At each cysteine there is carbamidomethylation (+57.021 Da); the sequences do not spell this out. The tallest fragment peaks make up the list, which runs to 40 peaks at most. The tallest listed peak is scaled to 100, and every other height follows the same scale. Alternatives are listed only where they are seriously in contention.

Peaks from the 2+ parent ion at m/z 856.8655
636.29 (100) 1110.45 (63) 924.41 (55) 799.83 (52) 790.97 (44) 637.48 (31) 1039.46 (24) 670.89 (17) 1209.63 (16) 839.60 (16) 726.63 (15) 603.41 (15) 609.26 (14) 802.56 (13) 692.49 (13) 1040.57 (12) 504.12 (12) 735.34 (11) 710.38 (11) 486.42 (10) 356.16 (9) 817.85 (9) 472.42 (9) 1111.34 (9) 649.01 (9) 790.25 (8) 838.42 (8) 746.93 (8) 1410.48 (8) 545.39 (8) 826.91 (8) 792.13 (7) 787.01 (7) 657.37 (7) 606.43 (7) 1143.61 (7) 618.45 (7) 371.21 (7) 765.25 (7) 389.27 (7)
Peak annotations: b3-NH3 (356.16); b4 (504.12); b5 (603.41); y5 (606.43); b6-NH3 (657.37); y12++ (670.89); y13++ (735.34); y14++ (799.83); y8 (924.41); y9 (1039.46); y9 isotope (1040.57); y10 (1110.45); y10 isotope (1111.34); y11 (1209.63); b13 (1410.48)
First choice: DQEMVADCSATSDRK
Estimated probability: 0.99
Error: +1.3 ppm
Protein match: Tumor necrosis factor receptor superfamily member 22 (Tnfrsf22, Q9ER62)
Position in protein: 109-123
Organism: Mus musculus
Order not shown by the fragments: C8-A10, T11-D13, R14-K15

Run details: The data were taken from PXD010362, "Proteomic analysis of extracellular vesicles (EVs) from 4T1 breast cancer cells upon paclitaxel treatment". Sample organism: Mus musculus. The sample: strain: 4T1; material: extracellular vesicles; treatment: paclitaxel; time: 72 h; medium: EV-depleted medium with 5% FBS. The instrument was LTQ Orbitrap Elite. Fragment m/z values are accurate only to about 0.5.